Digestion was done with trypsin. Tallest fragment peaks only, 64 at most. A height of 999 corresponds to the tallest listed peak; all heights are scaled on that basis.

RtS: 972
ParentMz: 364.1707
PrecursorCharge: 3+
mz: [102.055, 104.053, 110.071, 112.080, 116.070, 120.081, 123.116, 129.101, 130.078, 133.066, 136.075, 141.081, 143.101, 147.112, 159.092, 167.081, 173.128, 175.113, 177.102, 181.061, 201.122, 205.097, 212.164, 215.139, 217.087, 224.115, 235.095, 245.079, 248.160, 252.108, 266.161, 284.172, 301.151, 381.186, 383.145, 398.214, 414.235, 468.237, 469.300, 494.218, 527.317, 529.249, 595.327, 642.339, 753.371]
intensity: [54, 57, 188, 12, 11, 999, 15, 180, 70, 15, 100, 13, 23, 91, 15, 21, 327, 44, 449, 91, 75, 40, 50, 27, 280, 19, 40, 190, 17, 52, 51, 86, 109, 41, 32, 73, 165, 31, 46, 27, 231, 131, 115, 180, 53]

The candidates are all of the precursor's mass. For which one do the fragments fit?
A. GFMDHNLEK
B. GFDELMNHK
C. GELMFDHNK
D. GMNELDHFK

B

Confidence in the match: 0.99
Fragment annotation: 102.055 (imm. E), 104.053 (imm. M), 110.071 (imm. H), 120.081 (imm. F), 129.101 (y1-18), 147.112 (y1), 177.102 (a2), 205.097 (b2), 224.115 (internal NH-28), 252.108 (internal NH), 266.161 (y2-18), 284.172 (y2), 381.186 (y3-17), 398.214 (y3), 529.249 (y4), 642.339 (y5), 753.371 (y6-18)